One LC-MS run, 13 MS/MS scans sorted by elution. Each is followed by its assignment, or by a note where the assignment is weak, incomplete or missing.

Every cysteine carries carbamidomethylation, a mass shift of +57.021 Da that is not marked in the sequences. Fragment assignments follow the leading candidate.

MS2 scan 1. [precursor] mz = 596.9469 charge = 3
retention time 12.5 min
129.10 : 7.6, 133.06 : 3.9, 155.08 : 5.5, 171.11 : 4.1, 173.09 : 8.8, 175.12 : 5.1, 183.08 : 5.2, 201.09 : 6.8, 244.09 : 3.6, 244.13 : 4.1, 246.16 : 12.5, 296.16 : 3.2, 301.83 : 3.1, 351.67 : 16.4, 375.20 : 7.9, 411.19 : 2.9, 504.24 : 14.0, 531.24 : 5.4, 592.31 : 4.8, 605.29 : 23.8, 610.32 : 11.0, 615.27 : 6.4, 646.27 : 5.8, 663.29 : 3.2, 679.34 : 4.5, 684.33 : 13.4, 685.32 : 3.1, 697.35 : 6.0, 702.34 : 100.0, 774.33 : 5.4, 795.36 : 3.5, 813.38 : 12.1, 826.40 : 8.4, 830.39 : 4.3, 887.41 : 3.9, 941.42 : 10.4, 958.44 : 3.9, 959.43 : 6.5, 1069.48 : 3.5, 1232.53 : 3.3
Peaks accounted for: {"175.12": "y(1) +R", "246.16": "y(2) +A", "375.20": "y(3) +E", "504.24": "y(4) +E", "605.29": "y(5) +T", "702.34": "y(6) +P", "351.67": "y(6)++", "830.39": "y(7) +Q", "1232.53": "y(11)", "201.09": "b(2) +EA", "959.43": "b(9)", "684.33": "y(6)-H2O", "685.32": "y(6)-NH3", "183.08": "b(2)-H2O", "296.16": "b(3)-H2O", "411.19": "b(4)-H2O", "610.32": "b(6)-H2O", "697.35": "b(7)-H2O", "826.40": "b(8)-H2O", "941.42": "b(9)-H2O", "1069.48": "b(10)-H2O", "173.09": "a(2)", "244.09": "int(DQ)", "244.13": "int(DK)"}
Top hit: EALDKASEDQPTEEAR (99%)

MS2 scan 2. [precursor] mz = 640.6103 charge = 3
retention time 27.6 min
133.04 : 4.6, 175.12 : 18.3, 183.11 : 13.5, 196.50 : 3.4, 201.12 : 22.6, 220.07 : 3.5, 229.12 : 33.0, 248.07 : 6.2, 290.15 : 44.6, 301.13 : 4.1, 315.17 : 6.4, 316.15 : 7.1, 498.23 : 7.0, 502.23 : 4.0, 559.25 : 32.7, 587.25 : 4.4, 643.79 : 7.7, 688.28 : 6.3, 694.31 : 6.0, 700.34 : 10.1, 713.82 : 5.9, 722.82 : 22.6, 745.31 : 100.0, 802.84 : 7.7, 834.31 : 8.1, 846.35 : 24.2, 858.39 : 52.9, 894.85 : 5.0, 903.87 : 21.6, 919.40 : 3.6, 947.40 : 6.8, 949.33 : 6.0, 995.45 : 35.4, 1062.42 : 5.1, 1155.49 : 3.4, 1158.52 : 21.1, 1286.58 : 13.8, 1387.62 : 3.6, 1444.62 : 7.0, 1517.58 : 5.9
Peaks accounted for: {"175.12": "y(1) +R", "290.15": "y(2) +D", "502.23": "y(4) +PD", "559.25": "y(5) +G", "688.28": "y(6) +E", "745.31": "y(7) +G", "858.39": "y(8) +I", "995.45": "y(9) +H", "498.23": "y(9)++", "1158.52": "y(10) +Y", "1286.58": "y(12) +GA", "643.79": "y(12)++", "1387.62": "y(13) +T", "694.31": "y(13)++", "722.82": "y(14)++ +G", "802.84": "y(15)++ +C", "846.35": "y(16)++ +S", "903.87": "y(17)++ +D", "229.12": "b(2) +ID", "316.15": "b(3) +S", "1062.42": "b(10)", "713.82": "y(14)-H2O++", "201.12": "a(2)", "220.07": "int(SC-CO)", "248.07": "int(SC)", "301.13": "int(YH)"}
Top hit: IDSCGTGAYHIGEGPDDR (99%)

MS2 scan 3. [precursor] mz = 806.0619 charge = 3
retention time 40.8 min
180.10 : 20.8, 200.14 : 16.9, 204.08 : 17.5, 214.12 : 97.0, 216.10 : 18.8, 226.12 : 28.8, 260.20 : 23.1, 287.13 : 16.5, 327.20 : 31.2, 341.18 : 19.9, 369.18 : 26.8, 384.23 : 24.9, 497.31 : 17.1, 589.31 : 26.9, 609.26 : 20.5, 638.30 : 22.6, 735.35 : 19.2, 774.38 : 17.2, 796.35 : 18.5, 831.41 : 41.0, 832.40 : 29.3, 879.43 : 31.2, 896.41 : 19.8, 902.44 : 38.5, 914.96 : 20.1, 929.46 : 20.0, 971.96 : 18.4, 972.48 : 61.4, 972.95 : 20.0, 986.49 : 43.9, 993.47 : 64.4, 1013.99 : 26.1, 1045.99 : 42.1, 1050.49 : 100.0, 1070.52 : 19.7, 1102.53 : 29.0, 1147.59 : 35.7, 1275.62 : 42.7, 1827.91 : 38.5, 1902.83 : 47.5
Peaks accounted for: {"260.20": "y(2) +LK", "1147.59": "y(11)", "1827.91": "y(18)", "214.12": "b(2) +VN", "327.20": "b(3) +L", "216.10": "int(ASG)", "287.13": "int(ASGA)"}
Top hit: VNLM(+15.99)DASGAEHKAEDDTATAILK (90%)

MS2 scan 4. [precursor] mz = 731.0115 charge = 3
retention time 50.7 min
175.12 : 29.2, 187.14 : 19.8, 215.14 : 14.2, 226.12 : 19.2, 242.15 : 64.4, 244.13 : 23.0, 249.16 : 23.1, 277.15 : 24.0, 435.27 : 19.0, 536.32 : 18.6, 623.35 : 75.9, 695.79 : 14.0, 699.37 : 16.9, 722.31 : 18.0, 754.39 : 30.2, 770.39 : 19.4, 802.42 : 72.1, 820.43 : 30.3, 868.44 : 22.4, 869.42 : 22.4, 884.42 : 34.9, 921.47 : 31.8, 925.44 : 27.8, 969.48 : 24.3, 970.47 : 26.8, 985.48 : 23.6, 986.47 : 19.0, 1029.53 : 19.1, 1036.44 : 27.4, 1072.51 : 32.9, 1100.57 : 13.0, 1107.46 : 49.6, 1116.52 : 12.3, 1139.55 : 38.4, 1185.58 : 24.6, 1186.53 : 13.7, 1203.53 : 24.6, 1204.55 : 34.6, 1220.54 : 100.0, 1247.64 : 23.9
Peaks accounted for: {"175.12": "y(1) +R", "435.27": "y(3) +FL", "536.32": "y(4) +T", "623.35": "y(5) +S", "754.39": "y(6) +M", "868.44": "y(7) +N", "969.48": "y(8) +T", "1116.52": "y(9) +M(+15.99)", "1203.53": "y(10) +S", "699.37": "b(7)", "1139.55": "y(10)-CH4SO", "1186.53": "y(10)-NH3", "970.47": "b(10)-H2O"}
Top hit: VDKPASTM(+15.99)AASM(+15.99)TNMSTFLR (60%) or VDKPASTM(+15.99)AASMTNM(+15.99)STFLR (40%)

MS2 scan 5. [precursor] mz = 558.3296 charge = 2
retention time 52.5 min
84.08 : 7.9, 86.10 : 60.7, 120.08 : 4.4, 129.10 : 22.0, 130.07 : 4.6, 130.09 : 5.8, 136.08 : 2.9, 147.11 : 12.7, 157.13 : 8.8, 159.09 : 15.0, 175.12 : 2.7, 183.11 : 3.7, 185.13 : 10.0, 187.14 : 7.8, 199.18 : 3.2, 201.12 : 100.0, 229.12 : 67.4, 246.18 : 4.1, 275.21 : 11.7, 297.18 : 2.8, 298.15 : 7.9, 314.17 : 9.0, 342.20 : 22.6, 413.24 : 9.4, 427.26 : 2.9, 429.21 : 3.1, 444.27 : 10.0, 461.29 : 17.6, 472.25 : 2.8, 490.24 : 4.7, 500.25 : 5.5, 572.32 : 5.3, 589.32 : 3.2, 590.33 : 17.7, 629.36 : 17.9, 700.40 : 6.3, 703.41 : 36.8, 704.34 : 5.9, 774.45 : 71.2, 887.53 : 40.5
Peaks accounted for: {"147.11": "y(1) +K", "275.21": "y(2) +K", "461.29": "y(3) +W", "590.33": "y(4) +E", "703.41": "y(5) +I", "774.45": "y(6) +A", "887.53": "y(7) +L", "444.27": "y(7)++", "229.12": "b(2) +DL", "342.20": "b(3) +L", "413.24": "b(4) +A", "129.10": "y(1)-H2O", "130.09": "y(1)-NH3", "572.32": "y(4)-H2O", "201.12": "a(2)", "157.13": "int(LA-CO)", "185.13": "int(LA)", "314.17": "int(AIE)", "427.26": "int(LAIE)", "429.21": "int(IEW)", "500.25": "int(AIEW)", "84.08": "imm K-NH3", "86.10": "imm L/I", "159.09": "imm W"}
Top hit: DLLAIEWKK (99%)

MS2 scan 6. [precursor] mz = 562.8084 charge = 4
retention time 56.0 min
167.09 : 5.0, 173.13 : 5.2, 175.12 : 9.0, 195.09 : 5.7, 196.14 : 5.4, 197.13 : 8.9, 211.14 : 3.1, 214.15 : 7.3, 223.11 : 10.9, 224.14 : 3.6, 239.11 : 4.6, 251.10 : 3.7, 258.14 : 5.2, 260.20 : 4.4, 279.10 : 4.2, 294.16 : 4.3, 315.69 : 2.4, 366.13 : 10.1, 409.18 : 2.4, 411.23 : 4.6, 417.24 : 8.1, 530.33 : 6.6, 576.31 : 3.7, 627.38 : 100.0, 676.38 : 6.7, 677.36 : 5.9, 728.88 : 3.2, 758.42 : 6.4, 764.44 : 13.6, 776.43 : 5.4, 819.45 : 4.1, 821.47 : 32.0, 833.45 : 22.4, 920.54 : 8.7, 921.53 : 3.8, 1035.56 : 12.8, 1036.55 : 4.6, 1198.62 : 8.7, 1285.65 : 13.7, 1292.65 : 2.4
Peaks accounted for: {"175.12": "y(1) +R", "417.24": "y(3) +LE", "530.33": "y(4) +L", "627.38": "y(5) +P", "764.44": "y(6) +H", "821.47": "y(7) +G", "411.23": "y(7)++", "920.54": "y(8) +V", "1035.56": "y(9) +D", "1198.62": "y(10) +Y", "1285.65": "y(11) +S", "224.14": "b(2)-H2O", "576.31": "b(5)-NH3", "676.38": "b(6)-H2O", "677.36": "b(6)-NH3", "776.43": "b(7)-NH3", "833.45": "b(8)-NH3", "214.15": "a(2)", "167.09": "int(GH-CO)", "195.09": "int(GH)", "211.14": "int(PL)", "223.11": "int(SY-CO)", "239.11": "int(TH)", "251.10": "int(SY)", "258.14": "int(TVG)", "279.10": "int(YD)", "294.16": "int(VGH)", "366.13": "int(SYD)", "409.18": "int(DVGH)"}
Top hit: QLLTHTVGLSYDVGHPLLER (99%)

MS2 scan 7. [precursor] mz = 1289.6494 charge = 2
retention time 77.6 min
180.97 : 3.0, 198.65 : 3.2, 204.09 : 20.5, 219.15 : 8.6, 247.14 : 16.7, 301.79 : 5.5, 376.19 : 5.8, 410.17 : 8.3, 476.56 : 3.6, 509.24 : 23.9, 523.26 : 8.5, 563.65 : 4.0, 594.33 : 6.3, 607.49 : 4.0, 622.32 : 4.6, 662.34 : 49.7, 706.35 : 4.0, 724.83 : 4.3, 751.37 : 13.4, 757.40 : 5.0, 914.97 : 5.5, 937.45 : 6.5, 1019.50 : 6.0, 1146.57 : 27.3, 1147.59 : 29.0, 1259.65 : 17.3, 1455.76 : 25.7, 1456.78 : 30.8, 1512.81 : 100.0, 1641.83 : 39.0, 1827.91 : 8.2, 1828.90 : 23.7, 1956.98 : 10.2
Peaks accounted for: {"662.34": "y(6)", "1146.57": "y(11)", "1259.65": "y(12) +L", "1455.76": "y(14) +PV", "1512.81": "y(15) +G", "1641.83": "y(16) +E", "1827.91": "y(17) +W", "1956.98": "y(18) +E", "247.14": "b(2) +VF", "509.24": "b(4) +FD", "622.32": "b(5) +I", "751.37": "b(6) +E", "937.45": "b(7) +W", "219.15": "a(2)", "594.33": "a(5)", "376.19": "int(FDI)", "410.17": "int(FFD)", "523.26": "int(FFDI)"}
Top hit: VFFDIEWEGPVLGANNKPTSETK (90%)

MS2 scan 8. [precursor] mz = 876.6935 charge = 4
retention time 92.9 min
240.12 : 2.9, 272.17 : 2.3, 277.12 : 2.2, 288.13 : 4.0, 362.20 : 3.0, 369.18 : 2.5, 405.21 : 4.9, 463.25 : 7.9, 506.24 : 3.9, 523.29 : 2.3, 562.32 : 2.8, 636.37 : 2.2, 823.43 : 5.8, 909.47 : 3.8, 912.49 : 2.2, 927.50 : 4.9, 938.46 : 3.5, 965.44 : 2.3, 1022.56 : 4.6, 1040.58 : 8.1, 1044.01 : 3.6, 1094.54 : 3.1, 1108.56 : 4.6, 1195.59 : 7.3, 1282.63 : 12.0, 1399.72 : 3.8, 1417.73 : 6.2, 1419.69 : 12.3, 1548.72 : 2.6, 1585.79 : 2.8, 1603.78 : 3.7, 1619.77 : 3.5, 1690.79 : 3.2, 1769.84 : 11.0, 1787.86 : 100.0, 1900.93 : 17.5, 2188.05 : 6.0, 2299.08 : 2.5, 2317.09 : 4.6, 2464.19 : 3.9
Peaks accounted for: {"362.20": "y(4)", "463.25": "y(5) +T", "562.32": "y(6) +V", "823.43": "y(8) +NF", "938.46": "y(9) +D", "1108.56": "y(11) +GL", "1195.59": "y(12) +S", "1282.63": "y(13) +S", "1419.69": "y(14) +H", "1548.72": "y(15) +E", "1619.77": "y(16) +A", "1690.79": "y(17) +A", "1787.86": "y(18) +P", "1900.93": "y(19) +I", "1044.01": "y(20)++ +W", "2188.05": "y(21) +T", "1094.54": "y(21)++", "2317.09": "y(22) +E", "2464.19": "y(23) +F", "405.21": "b(3) +EKF", "927.50": "b(9)", "1040.58": "b(10) +L", "1417.73": "b(13) +FET", "1769.84": "y(18)-H2O", "2299.08": "y(22)-H2O", "909.47": "b(9)-H2O", "1022.56": "b(10)-H2O", "1399.72": "b(13)-H2O", "1585.79": "b(14)-H2O", "277.12": "int(FE)", "288.13": "int(TW)", "369.18": "int(PAAE)", "506.24": "int(PAAEH)", "523.29": "int(PPGSIA)"}
Top hit: EKFPPGSIALFETWIPAAEHSSGLDNFVTSGAK (99%)

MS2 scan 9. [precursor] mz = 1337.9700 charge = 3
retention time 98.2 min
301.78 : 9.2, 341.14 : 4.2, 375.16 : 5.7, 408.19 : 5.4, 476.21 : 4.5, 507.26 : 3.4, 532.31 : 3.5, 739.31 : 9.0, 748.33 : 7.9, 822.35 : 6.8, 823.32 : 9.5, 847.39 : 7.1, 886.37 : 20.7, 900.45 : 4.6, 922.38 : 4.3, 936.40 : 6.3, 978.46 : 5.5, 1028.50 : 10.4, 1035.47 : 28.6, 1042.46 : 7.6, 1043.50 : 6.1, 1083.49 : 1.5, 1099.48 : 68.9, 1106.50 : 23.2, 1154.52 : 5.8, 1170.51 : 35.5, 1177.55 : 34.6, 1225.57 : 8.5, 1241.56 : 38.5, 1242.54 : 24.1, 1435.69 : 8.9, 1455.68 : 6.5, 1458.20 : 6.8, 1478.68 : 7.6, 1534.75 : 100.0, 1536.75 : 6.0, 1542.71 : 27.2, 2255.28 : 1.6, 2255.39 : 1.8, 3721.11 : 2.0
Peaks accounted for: {"739.31": "y(7)", "886.37": "y(8) +F", "1042.46": "y(10) +GV", "1099.48": "y(11) +G", "1170.51": "y(12) +A", "1241.56": "y(13) +A", "1455.68": "y(15) +TL", "1542.71": "y(16) +S", "900.45": "b(8)", "1028.50": "b(9) +Q", "1435.69": "b(12) +PFY", "1534.75": "b(13) +V", "978.46": "y(10)-CH4SO", "1177.55": "y(13)-CH4SO", "1043.50": "y(21)-H2O++", "341.14": "int(PDQ)", "375.16": "int(PYN)", "408.19": "int(PFY)", "476.21": "int(PYNT)", "748.33": "int(PDQPFY)"}
Top hit: LGFQNKPDQPFYVPYNTMTDLSTLAAGGVFGSM(+15.99)GSER (90%)

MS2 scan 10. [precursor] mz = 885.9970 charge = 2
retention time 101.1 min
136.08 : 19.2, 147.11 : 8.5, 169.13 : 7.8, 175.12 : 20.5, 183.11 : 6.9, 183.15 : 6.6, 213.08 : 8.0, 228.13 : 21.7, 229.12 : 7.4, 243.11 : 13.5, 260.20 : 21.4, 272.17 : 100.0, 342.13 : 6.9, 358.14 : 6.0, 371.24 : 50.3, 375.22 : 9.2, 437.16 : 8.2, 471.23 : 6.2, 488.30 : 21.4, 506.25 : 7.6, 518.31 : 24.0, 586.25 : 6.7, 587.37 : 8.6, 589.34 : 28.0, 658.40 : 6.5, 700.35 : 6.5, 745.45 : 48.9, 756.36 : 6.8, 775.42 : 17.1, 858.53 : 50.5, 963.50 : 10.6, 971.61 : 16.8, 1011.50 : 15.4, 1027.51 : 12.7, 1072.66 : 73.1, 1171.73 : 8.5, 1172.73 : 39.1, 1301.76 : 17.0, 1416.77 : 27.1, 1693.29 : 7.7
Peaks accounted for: {"147.11": "y(1) +K", "260.20": "y(2) +L", "375.22": "y(3) +D", "488.30": "y(4) +L", "587.37": "y(5) +V", "658.40": "y(6) +A", "745.45": "y(7) +S", "858.53": "y(8) +I", "971.61": "y(9) +I", "1072.66": "y(10) +T", "1171.73": "y(11) +V", "228.13": "b(2) +LN", "471.23": "b(4) +QD", "358.14": "int(NQD)"}
Top hit: LNQDEVTIISAVLDLK (99%)

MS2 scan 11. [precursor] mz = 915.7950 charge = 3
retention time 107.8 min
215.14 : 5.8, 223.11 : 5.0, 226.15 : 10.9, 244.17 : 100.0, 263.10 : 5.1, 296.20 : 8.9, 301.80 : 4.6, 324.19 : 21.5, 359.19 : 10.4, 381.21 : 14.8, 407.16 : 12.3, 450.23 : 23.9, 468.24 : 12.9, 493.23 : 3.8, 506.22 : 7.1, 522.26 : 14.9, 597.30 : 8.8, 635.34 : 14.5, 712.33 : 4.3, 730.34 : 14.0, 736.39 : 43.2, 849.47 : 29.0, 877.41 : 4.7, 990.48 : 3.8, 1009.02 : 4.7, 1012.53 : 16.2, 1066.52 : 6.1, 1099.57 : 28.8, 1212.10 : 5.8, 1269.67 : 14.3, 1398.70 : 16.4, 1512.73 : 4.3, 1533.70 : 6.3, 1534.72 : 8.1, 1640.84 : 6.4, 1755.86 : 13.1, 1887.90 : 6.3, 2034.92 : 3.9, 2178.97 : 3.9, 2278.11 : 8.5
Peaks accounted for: {"244.17": "y(2) +PK", "359.19": "y(3) +D", "522.26": "y(4) +Y", "635.34": "y(5) +I", "736.39": "y(6) +T", "849.47": "y(7) +I", "1012.53": "y(8) +Y", "1099.57": "y(9) +S", "1269.67": "y(11) +GL", "1398.70": "y(12) +E", "1640.84": "y(14) +NK", "1755.86": "y(15) +D", "2278.11": "y(19)", "324.19": "b(3) +(-17.03)-QLV", "381.21": "b(4) +G", "468.24": "b(5) +S", "730.34": "b(7) +FD", "877.41": "b(8) +F", "990.48": "b(9) +I", "1533.70": "b(14)", "226.15": "y(2)-H2O", "450.23": "b(5)-H2O", "597.30": "b(6)-H2O", "712.33": "b(7)-H2O", "296.20": "a(3)", "215.14": "int(IT)", "263.10": "int(FD)", "407.16": "int(GSFD)", "493.23": "int(TIYD)", "1534.72": "b(14) M+1"}
Top hit: (-17.03)-QLVGSFDFIDNKEGLSYITIYDPK (99%)

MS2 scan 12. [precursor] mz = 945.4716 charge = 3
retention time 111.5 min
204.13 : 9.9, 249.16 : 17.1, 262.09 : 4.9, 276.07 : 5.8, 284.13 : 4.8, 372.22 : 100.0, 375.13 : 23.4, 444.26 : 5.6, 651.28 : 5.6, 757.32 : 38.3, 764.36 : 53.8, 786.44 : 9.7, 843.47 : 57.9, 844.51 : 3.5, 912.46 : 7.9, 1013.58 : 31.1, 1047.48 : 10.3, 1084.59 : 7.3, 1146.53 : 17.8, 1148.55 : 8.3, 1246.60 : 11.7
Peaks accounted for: {"372.22": "y(4)", "786.44": "y(8)", "843.47": "y(9) +G", "1013.58": "y(11) +GI", "1084.59": "y(12) +A", "764.36": "b(6)", "1047.48": "b(9) +PGE", "1146.53": "b(10) +V", "262.09": "int(NM(+15.99))", "276.07": "int(CD)", "375.13": "int(VCD)"}
Top hit: LINM(+15.99)FEPGEVVCDVMAGIGPFAVPAGK (90%)

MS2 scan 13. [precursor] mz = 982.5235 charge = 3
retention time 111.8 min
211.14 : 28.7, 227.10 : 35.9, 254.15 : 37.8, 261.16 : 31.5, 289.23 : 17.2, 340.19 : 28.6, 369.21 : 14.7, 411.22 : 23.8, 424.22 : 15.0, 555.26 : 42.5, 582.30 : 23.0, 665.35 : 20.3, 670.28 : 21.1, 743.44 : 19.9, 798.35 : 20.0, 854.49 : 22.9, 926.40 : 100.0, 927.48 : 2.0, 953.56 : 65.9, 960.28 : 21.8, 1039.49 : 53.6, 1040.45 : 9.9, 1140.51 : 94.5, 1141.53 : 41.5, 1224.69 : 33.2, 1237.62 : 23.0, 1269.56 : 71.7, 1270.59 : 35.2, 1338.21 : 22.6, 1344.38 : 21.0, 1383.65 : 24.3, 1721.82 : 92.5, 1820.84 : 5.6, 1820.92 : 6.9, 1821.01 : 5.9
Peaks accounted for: {"261.16": "y(2) +NK", "424.22": "y(3) +Y", "555.26": "y(4) +M", "670.28": "y(5) +D", "798.35": "y(6) +Q", "926.40": "y(7) +Q", "1039.49": "y(8) +I", "1269.56": "y(10) +ET", "1721.82": "y(14)", "1820.92": "y(15) +V", "369.21": "b(4)", "254.15": "b(3)-H2O", "227.10": "int(PE)", "340.19": "int(PEL)", "411.22": "int(PIAE)"}
Top hit: GTIPIAELTTKVPELLETIQQDMYNK (90%)

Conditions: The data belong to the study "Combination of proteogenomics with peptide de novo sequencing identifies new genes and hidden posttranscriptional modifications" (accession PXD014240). The sample material stems from Sordaria macrospora. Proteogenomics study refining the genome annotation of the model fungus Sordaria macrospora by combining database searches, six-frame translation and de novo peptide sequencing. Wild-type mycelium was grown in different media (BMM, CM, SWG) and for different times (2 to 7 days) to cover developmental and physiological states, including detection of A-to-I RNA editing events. Experimental condition: strain: R19027 (wild type); genotype: wild type; genome: PRJNA391581; material: mycelium; time: 7 days; medium: BMM liquid medium; method: trypsin digestion, pH 8. Protease for the digest: trypsin.